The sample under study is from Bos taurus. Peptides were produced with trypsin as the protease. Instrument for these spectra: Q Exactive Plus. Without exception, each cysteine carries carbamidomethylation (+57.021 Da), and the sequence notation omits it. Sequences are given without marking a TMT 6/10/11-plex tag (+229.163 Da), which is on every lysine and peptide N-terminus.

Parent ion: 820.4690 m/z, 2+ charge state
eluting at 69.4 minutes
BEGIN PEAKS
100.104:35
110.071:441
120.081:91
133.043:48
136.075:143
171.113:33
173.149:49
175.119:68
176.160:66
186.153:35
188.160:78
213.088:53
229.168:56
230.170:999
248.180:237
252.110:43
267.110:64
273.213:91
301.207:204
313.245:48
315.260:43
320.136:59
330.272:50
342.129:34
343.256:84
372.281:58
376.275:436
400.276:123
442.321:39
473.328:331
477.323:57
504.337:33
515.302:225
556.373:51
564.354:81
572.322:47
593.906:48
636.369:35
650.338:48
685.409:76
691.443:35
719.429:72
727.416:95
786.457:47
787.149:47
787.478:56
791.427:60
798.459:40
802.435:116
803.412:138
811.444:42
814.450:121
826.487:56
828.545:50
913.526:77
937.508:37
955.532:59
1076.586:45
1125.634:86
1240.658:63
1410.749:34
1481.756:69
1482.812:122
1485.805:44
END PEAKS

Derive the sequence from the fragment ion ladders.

In neutral form, the 2+ precursor at m/z 820.4690 has a mass of 1638.923 Da.

y ladder, read from the C-terminal end, beginning with water plus a proton (19.018):
y1 376.275: +357.257 = K(+229.16)
y2 477.323: +101.048 = T
y3 564.354: +87.031 = S
y4 727.416: +163.062 = Y
y5 826.487: +99.071 = V
y6 955.532: +129.045 = E
y8 1125.634: +170.102 = a gap, perhaps A + V, or G + L/I
y9 1240.658: +115.024 = D
Remainder from the last y ion to MH+: 399.27 = a gap, perhaps A + V, or G + L/I, after taking off the terminal +229.16

Stepping through the b ions from the N-terminus, beginning from a proton (1.007):
b1 301.207: +300.200 = A with the terminal +229.16
b2 400.276: +99.069 = V
b3 515.302: +115.026 = D
b4 572.322: +57.020 = G
b5 685.409: +113.087 = L/I
b6 814.450: +129.041 = E
b7 913.526: +99.076 = V
b8 1076.586: +163.060 = Y
(MH+ - H2O) less the final b ion: 545.33 = an open gap

Matched to AVDGIEVYSTK, 1638.923 Da calc. The masses do not tell L from I, so that choice is not read from the ladders.

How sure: firm, 99%
Peaks accounted for: 136.075 Imm-Y, 230.170 whole tag, 273.213 a1, 301.207 b1, 372.281 a2, 376.275 y1, 400.276 b2, 477.323 y2, 515.302 b3, 564.354 y3, 572.322 b4, 685.409 b5, 727.416 y4, 786.457 a6, 814.450 b6, 826.487 y5, 913.526 b7, 937.508 y6-H2O, 955.532 y6, 1076.586 b8, 1125.634 y8, 1240.658 y9